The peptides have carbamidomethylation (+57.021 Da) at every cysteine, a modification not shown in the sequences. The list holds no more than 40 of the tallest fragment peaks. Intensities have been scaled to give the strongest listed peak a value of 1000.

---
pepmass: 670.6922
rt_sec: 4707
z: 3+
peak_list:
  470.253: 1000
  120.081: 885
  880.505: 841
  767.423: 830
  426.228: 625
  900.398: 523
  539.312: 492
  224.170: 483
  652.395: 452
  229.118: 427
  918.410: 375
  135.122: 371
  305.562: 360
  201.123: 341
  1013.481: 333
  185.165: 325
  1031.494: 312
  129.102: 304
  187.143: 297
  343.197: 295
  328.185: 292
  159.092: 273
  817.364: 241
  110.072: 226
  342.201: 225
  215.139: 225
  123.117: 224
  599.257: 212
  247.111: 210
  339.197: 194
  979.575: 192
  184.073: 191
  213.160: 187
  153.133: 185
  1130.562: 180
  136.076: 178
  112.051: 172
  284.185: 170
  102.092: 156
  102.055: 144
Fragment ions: y1 +K(+6) at 153.133; y2 +A at 224.170; y3 +D at 339.197; y4 +S at 426.228; y5 +L at 539.312; y6 +I at 652.395; y7 +D at 767.423; y8 +I at 880.505; y9 +V at 979.575; b5 at 599.257; b7 +FA at 817.364; b8 +T at 918.410; b9 +L at 1031.494; b10 +V at 1130.562; y1-18 at 135.122; b8-18 at 900.398; b9-18 at 1013.481; LV-28 internal at 185.165; TL-28 internal at 187.143; LS internal at 201.123; LV internal at 213.160; TL internal at 215.139; ID internal at 229.118; VID internal at 328.185; IDI internal at 342.201; immonium E at 102.055; immonium H at 110.072; immonium F at 120.081
Candidate: FNAHEFATLVIDILSDAK(+6) (99%)
Modifications: a heavy SILAC label on K18
Molecular formula: C86[13C]6H142N22O28
Precursor mass error: -0.9 ppm
Explained intensity: 75%
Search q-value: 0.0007
Species: Mus musculus
Precursor neutral mass: 2009.055 Da
Stretches of unproven order: F1-E5, F6-A7

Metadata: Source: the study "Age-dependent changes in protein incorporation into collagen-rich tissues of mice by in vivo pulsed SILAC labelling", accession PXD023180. Taxonomy: Mus musculus. Experimental condition: treatment: pulsed SILAC heavy lysine diet. The digesting enzyme was trypsin. Method used for fragmentation: HCD.